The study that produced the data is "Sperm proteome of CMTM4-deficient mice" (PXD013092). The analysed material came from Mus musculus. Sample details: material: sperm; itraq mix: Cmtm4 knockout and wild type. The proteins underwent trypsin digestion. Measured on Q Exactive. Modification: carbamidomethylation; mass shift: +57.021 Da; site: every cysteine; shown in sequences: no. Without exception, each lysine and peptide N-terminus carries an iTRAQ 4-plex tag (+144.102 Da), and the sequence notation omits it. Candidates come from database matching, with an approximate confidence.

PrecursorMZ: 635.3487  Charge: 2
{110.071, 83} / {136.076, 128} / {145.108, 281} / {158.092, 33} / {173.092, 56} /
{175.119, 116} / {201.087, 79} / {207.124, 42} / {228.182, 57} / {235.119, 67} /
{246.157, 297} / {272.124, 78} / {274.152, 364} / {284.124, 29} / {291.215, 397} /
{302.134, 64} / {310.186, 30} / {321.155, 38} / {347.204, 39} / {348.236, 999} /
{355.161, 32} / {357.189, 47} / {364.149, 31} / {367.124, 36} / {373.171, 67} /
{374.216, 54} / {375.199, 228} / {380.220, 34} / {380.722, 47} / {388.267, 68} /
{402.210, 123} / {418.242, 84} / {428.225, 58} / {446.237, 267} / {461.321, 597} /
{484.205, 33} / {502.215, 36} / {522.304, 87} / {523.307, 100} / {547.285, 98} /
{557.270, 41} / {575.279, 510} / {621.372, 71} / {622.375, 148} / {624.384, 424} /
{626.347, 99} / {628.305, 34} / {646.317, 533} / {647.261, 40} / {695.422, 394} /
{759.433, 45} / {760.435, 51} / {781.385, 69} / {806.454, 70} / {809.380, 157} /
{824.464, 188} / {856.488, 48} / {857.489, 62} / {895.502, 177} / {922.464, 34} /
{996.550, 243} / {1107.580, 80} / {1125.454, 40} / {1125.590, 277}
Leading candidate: ETAEAYLGK
Confidence: 0.99
Share of listed intensity explained: 79%
Cleavages seen: 8 of 8
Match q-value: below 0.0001
Source protein: Endoplasmic reticulum chaperone BiP (Hspa5, P20029)
Neutral mass: 1268.683 Da
Explained peaks: y1 at 291.215, y2 at 348.236, y3 at 461.321, y4 at 624.384, y5 at 695.422, y6 at 824.464, y7 at 895.502, y8 at 996.550, b1 at 274.152, b2 at 375.199, b3 at 446.237, b4 at 575.279, b5 at 646.317, b6 at 809.380, b7 at 922.464, y6-H2O at 806.454, b2-H2O at 357.189, b3-H2O at 428.225, b4-H2O at 557.270, b5-H2O at 628.305, a1 at 246.157, a2 at 347.204, a3 at 418.242, a4 at 547.285, a6 at 781.385, precursor-H2O^2+ at 626.347, int(TA) at 173.092, int(AE) at 201.087, int(AEA) at 272.124, int(TAE-H2O) at 284.124, int(TAE) at 302.134, int(EAY) at 364.149, int(TAEA) at 373.171, immonium Y at 136.076, tag ion at 145.108